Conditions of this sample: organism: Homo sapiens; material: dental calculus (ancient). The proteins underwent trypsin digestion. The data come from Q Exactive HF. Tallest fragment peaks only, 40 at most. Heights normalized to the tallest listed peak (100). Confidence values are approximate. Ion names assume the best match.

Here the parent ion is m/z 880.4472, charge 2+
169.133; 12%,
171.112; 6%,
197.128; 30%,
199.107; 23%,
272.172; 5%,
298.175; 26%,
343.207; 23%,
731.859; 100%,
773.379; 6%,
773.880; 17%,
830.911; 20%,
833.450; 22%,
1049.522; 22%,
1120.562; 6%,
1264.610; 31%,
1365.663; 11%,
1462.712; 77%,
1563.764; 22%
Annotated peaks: 169.133 a2 | 171.112 internal PT-CO | 197.128 b2 | 199.107 internal PT | 272.172 y2 | 298.175 b3 | 343.207 y3 | 731.859 y14²⁺ | 773.379 y15-H2O²⁺ | 830.911 y16²⁺ | 833.450 y7 | 1049.522 y9 | 1120.562 y10 | 1264.610 y12 | 1365.663 y13 | 1462.712 y14 | 1563.764 y15
Matches:
  VPTPTGSATDLTFEAPR (confidence 99%)
Mods: none
Molecular formula: C77H122N20O27
Intensity explained: 96%
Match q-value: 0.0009
Observed mass: 1758.880 Da
Residues the ladder does not order: G6-S7, T9-D10, L11-E14, P16-R17